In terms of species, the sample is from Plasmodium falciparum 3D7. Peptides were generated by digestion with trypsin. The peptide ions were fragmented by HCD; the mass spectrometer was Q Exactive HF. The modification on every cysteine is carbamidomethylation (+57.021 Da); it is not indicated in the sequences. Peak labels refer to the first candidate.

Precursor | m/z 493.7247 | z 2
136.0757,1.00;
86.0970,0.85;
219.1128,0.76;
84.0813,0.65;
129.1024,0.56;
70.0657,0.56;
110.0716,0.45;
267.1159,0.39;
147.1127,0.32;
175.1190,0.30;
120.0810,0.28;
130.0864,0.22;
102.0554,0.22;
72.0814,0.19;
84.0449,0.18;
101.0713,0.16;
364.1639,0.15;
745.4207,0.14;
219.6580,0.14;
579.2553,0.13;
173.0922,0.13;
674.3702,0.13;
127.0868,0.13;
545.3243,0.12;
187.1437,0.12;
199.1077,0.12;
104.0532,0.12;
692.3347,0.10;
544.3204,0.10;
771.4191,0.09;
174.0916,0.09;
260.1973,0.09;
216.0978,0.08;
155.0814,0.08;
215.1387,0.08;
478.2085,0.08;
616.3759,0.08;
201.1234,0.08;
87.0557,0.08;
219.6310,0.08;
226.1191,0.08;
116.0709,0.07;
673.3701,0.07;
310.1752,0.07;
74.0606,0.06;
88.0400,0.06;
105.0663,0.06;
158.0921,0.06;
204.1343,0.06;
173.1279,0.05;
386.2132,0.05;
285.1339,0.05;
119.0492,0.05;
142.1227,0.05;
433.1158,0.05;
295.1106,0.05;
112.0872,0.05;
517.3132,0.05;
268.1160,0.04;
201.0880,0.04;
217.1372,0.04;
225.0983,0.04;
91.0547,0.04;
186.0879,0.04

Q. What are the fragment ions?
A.
74.06	imm T
84.08	imm K-17
86.10	imm L/I
87.06	imm N
104.05	imm M
129.10	y1-18
130.09	y1-17
136.08	imm Y
147.11	y1
204.13	y2
267.12	a2
295.11	b2
364.16	y3
478.21	y4
579.26	y5
692.33	y6

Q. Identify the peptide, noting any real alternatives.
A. {"YMITNCGK": 0.99}

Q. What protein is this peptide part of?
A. 60S ribosomal protein L10, putative (PF3D7_1414300, Q8ILV2), residues 75 to 82.

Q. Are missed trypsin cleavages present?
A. Missed sites: 0.

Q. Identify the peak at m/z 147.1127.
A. At m/z 147.1127 the ion is y1, which denotes the last residue (K), charge 1+.